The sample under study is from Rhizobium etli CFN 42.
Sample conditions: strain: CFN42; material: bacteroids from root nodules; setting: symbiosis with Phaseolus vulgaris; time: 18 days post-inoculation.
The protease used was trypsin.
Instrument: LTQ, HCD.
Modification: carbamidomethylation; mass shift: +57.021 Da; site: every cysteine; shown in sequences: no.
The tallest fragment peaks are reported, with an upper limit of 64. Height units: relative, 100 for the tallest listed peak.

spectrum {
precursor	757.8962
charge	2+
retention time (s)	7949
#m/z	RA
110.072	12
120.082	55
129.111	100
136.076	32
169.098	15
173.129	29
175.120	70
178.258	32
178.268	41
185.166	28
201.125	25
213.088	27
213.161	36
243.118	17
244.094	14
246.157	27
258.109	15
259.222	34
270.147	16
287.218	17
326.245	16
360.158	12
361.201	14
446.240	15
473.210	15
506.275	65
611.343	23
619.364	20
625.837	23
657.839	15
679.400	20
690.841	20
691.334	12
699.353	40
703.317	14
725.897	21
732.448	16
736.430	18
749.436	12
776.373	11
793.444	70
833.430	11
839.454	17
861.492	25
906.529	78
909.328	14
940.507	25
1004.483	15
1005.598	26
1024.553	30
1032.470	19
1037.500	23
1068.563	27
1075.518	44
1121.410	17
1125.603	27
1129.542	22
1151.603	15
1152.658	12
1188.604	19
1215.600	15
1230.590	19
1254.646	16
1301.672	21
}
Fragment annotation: {"imm(H)": 110.07, "a2": 173.13, "y1": 175.12, "b2": 201.13, "y2": 361.20, "y4": 611.34, "y10-CH4SO 2+": 625.84, "y10 2+": 657.84, "precursor-CH4SO 2+": 725.90, "y6": 839.45, "y7": 940.51, "y8": 1068.56, "y9-CH4SO": 1151.60, "y9": 1215.60}
Best hit: SIVM[+15.9949]QTLDHLWR (0.99)
Mods: oxidation on M4 | Chemical formula: C67H107N19O19S | Mass error: +4.4 ppm | Intensity explained: 20% | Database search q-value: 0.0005 | Taxon: Rhizobium etli | Order not shown by the fragments: S1-I2, L7-D8, H9-L10